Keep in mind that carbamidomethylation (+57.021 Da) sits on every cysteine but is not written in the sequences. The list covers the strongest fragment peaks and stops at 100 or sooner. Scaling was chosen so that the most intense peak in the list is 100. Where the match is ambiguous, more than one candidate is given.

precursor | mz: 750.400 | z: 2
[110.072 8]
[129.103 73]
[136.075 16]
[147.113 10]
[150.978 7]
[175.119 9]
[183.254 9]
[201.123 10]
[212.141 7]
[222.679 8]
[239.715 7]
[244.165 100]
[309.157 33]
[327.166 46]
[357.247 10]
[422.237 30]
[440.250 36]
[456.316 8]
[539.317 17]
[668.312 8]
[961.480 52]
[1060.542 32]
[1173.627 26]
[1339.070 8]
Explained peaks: 147.11: y1 | 244.17: y2 | 357.25: y3 | 456.32: y4 | 961.48: y9 | 1060.54: y10 | 1173.63: y11 | 327.17: b3 | 440.25: b4 | 539.32: b5 | 129.10: y1-H2O | 309.16: b3-H2O | 422.24: b4-H2O
Peptide call: (+26)-DGKLVSESSDVLPK - 85%
PTMs: an acetaldehyde adduct on the N-terminus; Monoisotopic mass: 1498.7879 Da; Cleavages seen: 7 of 13; Observed mass: 1498.785 Da

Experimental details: This one is from Homo sapiens. Biopsies homogenised in RIPA with inhibitors; pools of five per outcome separated by SDS-PAGE, lanes cut into horizontal slices, in-gel reduction, alkylation and trypsin digestion; nano-UHPLC-MS/MS on Q Exactive HF, label-free. Conditions of this sample: run type: fraction series; material: kidney cortex biopsy, pooled; fraction: gel slice 13. Protein cleavage by trypsin. Analysis was carried out on Q Exactive HF.